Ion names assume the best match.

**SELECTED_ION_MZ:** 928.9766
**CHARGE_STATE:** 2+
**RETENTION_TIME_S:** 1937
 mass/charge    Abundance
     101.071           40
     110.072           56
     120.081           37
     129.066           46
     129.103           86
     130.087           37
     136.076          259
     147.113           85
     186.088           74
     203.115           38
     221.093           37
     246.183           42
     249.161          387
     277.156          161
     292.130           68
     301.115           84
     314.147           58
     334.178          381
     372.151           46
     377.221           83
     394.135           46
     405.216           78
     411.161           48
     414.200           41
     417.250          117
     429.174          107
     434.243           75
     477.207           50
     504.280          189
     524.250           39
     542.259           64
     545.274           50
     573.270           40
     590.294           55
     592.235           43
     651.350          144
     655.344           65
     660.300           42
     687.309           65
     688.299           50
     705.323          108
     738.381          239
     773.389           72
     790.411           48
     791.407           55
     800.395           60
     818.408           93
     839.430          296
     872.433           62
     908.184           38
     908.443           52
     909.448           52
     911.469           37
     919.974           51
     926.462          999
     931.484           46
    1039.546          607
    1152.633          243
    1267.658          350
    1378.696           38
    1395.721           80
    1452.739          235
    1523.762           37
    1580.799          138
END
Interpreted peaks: 101.071 -> imm. Q | 120.081 -> imm. F | 129.066 -> internal GA | 129.103 -> y1-H2O | 130.087 -> y1-NH3 | 136.076 -> imm. Y | 147.113 -> y1 | 186.088 -> internal GQ | 221.093 -> internal YG | 246.183 -> y2 | 249.161 -> a2 | 277.156 -> b2 | 292.130 -> internal YGA | 301.115 -> internal GQD | 314.147 -> internal GAGQ | 334.178 -> b3 | 372.151 -> internal AGQD | 377.221 -> a4 | 405.216 -> b4 | 414.200 -> internal GQDL | 417.250 -> y4 | 504.280 -> y5 | 573.270 -> b6-NH3 | 590.294 -> b6 | 651.350 -> y6 | 687.309 -> b7-H2O | 688.299 -> b7-NH3 | 705.323 -> b7 | 738.381 -> y7 | 790.411 -> a8 | 800.395 -> b8-H2O | 818.408 -> b8 | 839.430 -> y8 | 872.433 -> y17++ | 908.443 -> y9-H2O | 909.448 -> y9-H2O M+1 | 919.974 -> parent-H2O++ | 926.462 -> y9 | 931.484 -> b9 | 1039.546 -> y10 | 1152.633 -> y11 | 1267.658 -> y12 | 1378.696 -> y13-NH3 | 1395.721 -> y13 | 1452.739 -> y14 | 1580.799 -> y16
Possible peptides:
* LYGAGQDLLSTSFSGNVK | 99%
Molecular formula: C82H129N21O28; Error: +3.8 ppm; Share of listed intensity explained: 87%; Bond coverage: 16 of 17; Protein: Fructose-1,6-bisphosphate aldolase/phosphatase (fbp, Q6M0F4); Location: 90-107; Taxon: Methanococcus maripaludis; Precursor neutral mass: 1855.939 Da

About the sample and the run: Species in the dataset: Nitratidesulfovibrio vulgaris str. Hildenborough and Methanococcus maripaludis S2. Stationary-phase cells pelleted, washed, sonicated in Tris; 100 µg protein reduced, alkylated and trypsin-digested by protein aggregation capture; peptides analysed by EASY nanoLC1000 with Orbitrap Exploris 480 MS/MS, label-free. Sample conditions: material: whole cells; medium: CCMA medium, anaerobic, 37 °C; time: stationary phase. Proteolysis was carried out with trypsin. MS2 spectra: HCD, acquired on Orbitrap Exploris 480.